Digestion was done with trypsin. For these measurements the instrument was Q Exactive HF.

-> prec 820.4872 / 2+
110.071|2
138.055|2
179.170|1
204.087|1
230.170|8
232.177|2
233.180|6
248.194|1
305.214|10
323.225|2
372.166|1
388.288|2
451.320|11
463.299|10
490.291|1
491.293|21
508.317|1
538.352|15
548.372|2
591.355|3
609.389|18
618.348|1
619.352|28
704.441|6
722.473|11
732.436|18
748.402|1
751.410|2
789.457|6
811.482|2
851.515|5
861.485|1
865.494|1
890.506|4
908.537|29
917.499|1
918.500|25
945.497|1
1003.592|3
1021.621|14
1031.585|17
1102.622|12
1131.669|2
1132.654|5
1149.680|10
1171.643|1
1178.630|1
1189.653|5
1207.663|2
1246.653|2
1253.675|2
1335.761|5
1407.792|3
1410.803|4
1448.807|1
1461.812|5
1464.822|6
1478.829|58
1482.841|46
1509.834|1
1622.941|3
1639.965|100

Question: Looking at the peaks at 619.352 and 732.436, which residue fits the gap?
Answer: Here the gap is 113.084, a match for leucine or isoleucine (L/I) with its residue mass of 113.084.

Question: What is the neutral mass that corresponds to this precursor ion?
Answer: 1638.960 Da, obtained as 2 × (m/z − 1.00728).

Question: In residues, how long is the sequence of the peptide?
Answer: Length: 9 residues.

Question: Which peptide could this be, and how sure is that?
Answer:
  [TMTpro]-WQIGEIASK[TMTpro] (confidence 0.99)

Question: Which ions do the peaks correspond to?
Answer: 451.320 (y1), 538.352 (y2), 609.389 (y3), 722.473 (y4), 851.515 (y5), 908.537 (y6), 1021.621 (y7), 1149.680 (y8), 491.293 (b1), 619.352 (b2), 732.436 (b3), 789.457 (b4), 918.500 (b5), 1031.585 (b6), 1102.622 (b7), 1189.653 (b8), 1131.669 (y8-H2O), 1132.654 (y8-NH3), 1171.643 (b8-H2O), 463.299 (a1), 591.355 (a2), 704.441 (a3), 890.506 (a5), 1003.592 (a6), 811.482 (p-H2O(2+)), 1639.965 (p), 305.214 (cleaved tag)

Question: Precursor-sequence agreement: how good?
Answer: Theoretical m/z 820.4868; mass error +0.5 ppm.

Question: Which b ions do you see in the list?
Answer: b1, b2, b3, b4, b5, b6, b7 and b8.